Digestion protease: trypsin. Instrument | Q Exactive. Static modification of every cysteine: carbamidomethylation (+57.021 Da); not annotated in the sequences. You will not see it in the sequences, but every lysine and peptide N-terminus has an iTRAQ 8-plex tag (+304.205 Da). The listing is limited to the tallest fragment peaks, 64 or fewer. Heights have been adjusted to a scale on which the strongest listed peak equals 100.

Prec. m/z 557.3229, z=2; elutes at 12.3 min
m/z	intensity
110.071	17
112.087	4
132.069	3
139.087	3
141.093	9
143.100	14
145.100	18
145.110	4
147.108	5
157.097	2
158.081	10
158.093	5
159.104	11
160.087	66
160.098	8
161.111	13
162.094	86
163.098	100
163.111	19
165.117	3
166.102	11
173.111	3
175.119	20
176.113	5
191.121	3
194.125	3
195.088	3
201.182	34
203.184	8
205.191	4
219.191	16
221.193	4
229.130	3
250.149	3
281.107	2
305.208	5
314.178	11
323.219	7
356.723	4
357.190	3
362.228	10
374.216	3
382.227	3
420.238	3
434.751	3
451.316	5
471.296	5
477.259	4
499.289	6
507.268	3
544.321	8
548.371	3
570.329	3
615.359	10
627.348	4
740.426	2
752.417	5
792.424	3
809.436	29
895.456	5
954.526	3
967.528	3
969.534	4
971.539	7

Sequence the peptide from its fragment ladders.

Since the precursor at m/z 557.3229 has charge 2+, its neutral mass is 1112.631 Da.

Here is the y series, read from the C-terminus and starting from water plus a proton (19.018):
y1 175.119: +156.101 = R
y? 374.216: +199.097 = possibly A + Q
y? 544.321: +170.105 = possibly A + V, or G + L/I
y? 615.359: +71.038 = A
y? 752.417: +137.058 = H
Whole peptide (MH+) minus the last y ion: 361.22 = G with the terminal +304.21

b ions in order from the N-terminus, measured from a proton (1.007):
b1 362.228: +361.221 = G with the terminal +304.21
b2 499.289: +137.061 = H
b3 570.329: +71.040 = A
b4 627.348: +57.019 = G
b5 740.426: +113.078 = L/I

These steps get as far as GHAGL[gap 199.097]R, leaving the gaps open. Leu and Ile weigh the same, so both are written L.

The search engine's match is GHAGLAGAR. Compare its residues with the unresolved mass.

199.097 Da is AGA, whose residues add up to 199.096.
The whole peptide comes to 1112.636 Da, against 1112.631 measured.

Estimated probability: 99%
Labelled peaks:
imm(H): 110.071
imm(R-NH3): 112.087
y1-NH3: 158.093
y1: 175.119
y2-NH3: 229.130
b4^2: 314.178
y4-NH3: 357.190
b1: 362.228
y4: 374.216
b7^2: 434.751
a2: 471.296
b2: 499.289
y6: 544.321
b3: 570.329
y7: 615.359
b4: 627.348
b5: 740.426
y8: 752.417